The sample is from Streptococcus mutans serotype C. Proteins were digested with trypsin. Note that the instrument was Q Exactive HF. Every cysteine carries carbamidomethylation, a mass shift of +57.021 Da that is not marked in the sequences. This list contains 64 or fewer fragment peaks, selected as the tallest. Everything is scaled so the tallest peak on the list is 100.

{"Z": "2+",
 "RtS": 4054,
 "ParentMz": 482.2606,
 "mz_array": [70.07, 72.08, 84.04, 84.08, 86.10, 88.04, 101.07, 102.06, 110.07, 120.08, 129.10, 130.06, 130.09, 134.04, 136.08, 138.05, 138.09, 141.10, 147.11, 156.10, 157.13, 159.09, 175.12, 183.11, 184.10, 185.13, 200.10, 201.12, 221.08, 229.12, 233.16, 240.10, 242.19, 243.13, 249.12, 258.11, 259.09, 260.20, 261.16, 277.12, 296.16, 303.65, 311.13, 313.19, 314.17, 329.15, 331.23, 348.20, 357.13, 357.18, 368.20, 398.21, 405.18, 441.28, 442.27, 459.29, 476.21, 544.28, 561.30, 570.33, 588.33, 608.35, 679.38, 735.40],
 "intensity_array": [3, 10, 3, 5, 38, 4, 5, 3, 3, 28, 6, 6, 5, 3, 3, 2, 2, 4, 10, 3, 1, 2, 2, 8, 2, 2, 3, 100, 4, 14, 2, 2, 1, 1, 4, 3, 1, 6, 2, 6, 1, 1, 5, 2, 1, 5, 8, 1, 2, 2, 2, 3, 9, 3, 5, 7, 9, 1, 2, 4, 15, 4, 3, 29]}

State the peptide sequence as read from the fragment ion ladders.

The 2+ precursor at m/z 482.2606 corresponds to a neutral mass of 962.507 Da.

For the y series, read from the C-terminus and start from water plus a proton (19.018):
y1 147.11: +128.09 = K
y2 260.20: +113.09 = L/I
y3 331.23: +71.03 = A
y4 459.29: +128.06 = Q
y5 588.33: +129.04 = E
y6 735.40: +147.07 = F
Subtracting the last y ion from MH+: 228.11 = a gap, perhaps D + L/I, or E + V

So far the sequence reads {228.11}FEQALK, with masses in place of the unread parts. Mass does not tell L from I, so L stands for either.

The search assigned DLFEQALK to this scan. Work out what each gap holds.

The gap of 228.11 is DL, calculated 228.111.
The whole peptide comes to 962.507 Da, against 962.507 measured.

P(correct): 0.99
Peak assignments:
mz,ion
84.04,imm. E-H2O
84.08,imm. K-NH3
86.10,imm. L/I
88.04,a1
101.07,imm. Q
102.06,imm. E
120.08,imm. F
129.10,y1-H2O
130.09,y1-NH3
147.11,y1
157.13,AL-CO internal
185.13,AL internal
200.10,QA internal
201.12,a2
229.12,b2
240.10,EQ-H2O internal
242.19,y2-H2O
249.12,FE-CO internal
258.11,EQ internal
260.20,y2
277.12,FE internal
311.13,EQA-H2O internal
313.19,QAL internal
329.15,EQA internal
331.23,y3
368.20,y6 2+
405.18,FEQ internal
441.28,y4-H2O
459.29,y4
476.21,FEQA internal
570.33,y5-H2O
588.33,y5
735.40,y6